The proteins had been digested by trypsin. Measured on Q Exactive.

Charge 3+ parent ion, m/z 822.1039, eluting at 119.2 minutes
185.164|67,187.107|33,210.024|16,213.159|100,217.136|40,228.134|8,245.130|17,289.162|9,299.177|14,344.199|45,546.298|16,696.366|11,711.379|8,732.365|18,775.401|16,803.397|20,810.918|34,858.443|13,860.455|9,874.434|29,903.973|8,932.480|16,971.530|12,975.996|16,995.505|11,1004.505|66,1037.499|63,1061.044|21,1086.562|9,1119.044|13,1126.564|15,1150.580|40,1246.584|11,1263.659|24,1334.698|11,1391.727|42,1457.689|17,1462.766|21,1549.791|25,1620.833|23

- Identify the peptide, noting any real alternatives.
  * VIMIGSGSVASAGALIYAAADKENR (confident)

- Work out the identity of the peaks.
  - 213.159: b2
- 185.164: a2
- 1004.505: y21++
- 1037.499: y9
- 344.199: b3
- 1391.727: y13
- 217.136: internal IM-CO
- 1150.580: y10
- 810.918: y16++
- 187.107: internal SV
- 874.434: y8
- 1549.791: y15
- 1263.659: y11
- 1620.833: y16
- 1462.766: y14
- 1061.044: y22++
- 803.397: y7
- 732.365: y6
- 245.130: internal IM
- 546.298: y4
- 975.996: y20++
- 775.401: y15++
- 932.480: y19++
- 1126.564: y23++
- 995.505: y21-H2O++
- 1334.698: y12
- 696.366: y13++
- 860.455: y17++
- 289.162: y2
- 903.973: y18++

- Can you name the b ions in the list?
  b2 and b3.